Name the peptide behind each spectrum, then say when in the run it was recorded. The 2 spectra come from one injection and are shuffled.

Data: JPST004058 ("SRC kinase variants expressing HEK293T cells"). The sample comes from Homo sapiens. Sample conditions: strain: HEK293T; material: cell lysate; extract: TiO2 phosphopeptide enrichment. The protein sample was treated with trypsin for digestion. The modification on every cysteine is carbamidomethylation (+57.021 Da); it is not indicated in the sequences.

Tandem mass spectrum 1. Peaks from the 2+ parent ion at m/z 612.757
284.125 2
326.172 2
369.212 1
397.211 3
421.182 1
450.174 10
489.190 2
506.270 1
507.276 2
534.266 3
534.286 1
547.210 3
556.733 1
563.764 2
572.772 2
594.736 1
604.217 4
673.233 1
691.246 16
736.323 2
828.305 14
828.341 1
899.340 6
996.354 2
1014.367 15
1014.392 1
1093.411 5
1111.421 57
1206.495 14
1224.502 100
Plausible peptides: {"LPDAHSDY(ph)AR": "99%"}
Matched peaks: [(284.125, "internal PDA"), (326.172, "b(3)"), (369.212, "a(4)"), (397.211, "b(4)"), (421.182, "internal PDAH"), (450.174, "y(7)^2"), (489.190, "y(3)"), (506.270, "a(5)"), (534.266, "b(5)"), (547.210, "y(9)-18^2"), (563.764, "p-98^2"), (604.217, "y(4)"), (673.233, "y(5)-18"), (691.246, "y(5)"), (736.323, "b(7)"), (828.305, "y(6)"), (899.340, "y(7)"), (996.354, "y(8)-18"), (1014.367, "y(8)"), (1093.411, "y(9)-18"), (1111.421, "y(9)"), (1224.502, "p")]
Eluted at 14.9 min

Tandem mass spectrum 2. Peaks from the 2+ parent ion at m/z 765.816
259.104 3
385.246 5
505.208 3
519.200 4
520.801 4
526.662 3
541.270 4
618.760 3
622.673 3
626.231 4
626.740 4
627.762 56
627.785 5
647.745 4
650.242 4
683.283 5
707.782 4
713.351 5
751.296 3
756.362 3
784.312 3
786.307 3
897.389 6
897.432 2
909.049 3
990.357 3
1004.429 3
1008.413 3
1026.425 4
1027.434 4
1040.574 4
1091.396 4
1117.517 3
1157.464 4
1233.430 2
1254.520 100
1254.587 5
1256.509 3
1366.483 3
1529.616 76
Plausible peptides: {"FEPMELY(ph)GEHAK": "99%"}
Matched peaks: [(259.104, "b(2)-18"), (505.208, "b(4)"), (541.270, "y(5)"), (618.760, "y(10)-18^2"), (627.762, "y(10)^2"), (683.283, "y(11)-18^2"), (897.389, "y(7)"), (990.357, "b(7)"), (1008.413, "y(8)-18"), (1026.425, "y(8)"), (1027.434, "y(8) 13C"), (1157.464, "y(9)"), (1254.520, "y(10)")]
Eluted at 30.8 min